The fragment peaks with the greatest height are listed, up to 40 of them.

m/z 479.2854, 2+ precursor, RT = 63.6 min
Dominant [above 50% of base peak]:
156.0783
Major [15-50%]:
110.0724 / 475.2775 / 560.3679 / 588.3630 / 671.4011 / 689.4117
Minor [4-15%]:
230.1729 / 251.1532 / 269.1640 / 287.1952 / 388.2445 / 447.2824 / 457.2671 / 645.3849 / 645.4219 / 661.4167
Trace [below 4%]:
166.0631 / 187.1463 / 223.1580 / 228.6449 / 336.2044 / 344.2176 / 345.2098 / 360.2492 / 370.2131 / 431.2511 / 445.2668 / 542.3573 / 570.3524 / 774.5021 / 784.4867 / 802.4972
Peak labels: imm. H 110.07, y1 156.08, cleaved tag 230.17, y2-H2O 251.15, y2 269.16, b1 287.20, a2 360.25, y3 370.21, b2 388.24, a3 447.28, b3-H2O 457.27, b3 475.28, a4 560.37, b4-H2O 570.35, b4 588.36, a5 661.42, b5-H2O 671.40, b5 689.41, a6 774.50, b6-H2O 784.49, b6 802.50
ID: (tmt)-GTSITLH - high
PTMs: a TMT 6/10/11-plex tag on the N-terminus | Monoisotopic mass: 956.5494 Da | Precursor mass error: +7.2 ppm | Share of listed intensity explained: 92% | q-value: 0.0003 | From protein: Chaperone protein HtpG (htpG, Q24VT7) | Protein positions: 173-179 | Measured neutral mass: 956.556 Da | Peptide ends: one end was not made by the enzyme | Order not shown by the fragments: none

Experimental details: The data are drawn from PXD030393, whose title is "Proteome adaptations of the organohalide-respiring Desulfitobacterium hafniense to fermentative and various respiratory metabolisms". The sample was taken from Desulfitobacterium hafniense DCB-2. Conditions of this sample: strain: DCB-2; material: cells; extract: OFF-Gel peptide fraction; fraction: 10. Protein cleavage by trypsin. Spectra from Orbitrap Fusion Lumos, fragmentation method HCD.